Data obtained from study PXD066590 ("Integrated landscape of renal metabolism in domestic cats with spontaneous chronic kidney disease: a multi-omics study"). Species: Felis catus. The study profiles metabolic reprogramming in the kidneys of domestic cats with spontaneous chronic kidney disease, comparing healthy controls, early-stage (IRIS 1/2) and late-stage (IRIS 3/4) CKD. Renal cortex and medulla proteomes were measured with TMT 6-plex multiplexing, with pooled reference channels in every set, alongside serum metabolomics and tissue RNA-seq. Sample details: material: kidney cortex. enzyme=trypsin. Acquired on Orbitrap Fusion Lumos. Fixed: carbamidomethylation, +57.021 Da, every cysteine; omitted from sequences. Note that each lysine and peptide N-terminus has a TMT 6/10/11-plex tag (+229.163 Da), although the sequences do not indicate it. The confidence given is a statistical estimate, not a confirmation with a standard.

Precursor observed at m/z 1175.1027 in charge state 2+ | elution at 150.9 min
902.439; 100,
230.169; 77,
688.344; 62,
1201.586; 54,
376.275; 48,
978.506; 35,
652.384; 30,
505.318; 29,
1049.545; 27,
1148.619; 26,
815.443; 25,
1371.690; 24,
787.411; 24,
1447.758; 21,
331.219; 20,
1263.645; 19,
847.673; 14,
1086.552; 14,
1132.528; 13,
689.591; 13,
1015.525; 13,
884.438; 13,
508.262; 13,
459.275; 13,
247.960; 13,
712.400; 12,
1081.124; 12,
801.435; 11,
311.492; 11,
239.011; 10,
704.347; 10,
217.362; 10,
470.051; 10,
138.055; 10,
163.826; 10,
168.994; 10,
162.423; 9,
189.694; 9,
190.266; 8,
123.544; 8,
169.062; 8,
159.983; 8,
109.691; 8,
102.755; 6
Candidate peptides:
* TQNDVDIADVAYYFEK, probability 99%
PTMs: only the fixed ones
Molecular formula: C101[13C]8H163N21[15N]2O34
Calculated monoisotopic mass: 2348.1942 Da
Error: -1.4 ppm
Cleavages seen: 14 of 15
Protein: Epithelial cell adhesion molecule (EPCAM, A0ABI7X5K1)
Location: 203-218
Stretches of unproven order: N3-D4
Peaks accounted for: 376.28 -> y1 | 505.32 -> y2 | 652.38 -> y3 | 815.44 -> y4 | 978.51 -> y5 | 1049.55 -> y6 | 1148.62 -> y7 | 1263.65 -> y8 | 1447.76 -> y10 | 331.22 -> b1 | 459.28 -> b2 | 688.34 -> b4 | 787.41 -> b5 | 902.44 -> b6 | 1015.53 -> b7 | 1086.55 -> b8 | 1201.59 -> b9 | 1371.69 -> b11 | 884.44 -> b6-H2O | 230.17 -> tag ion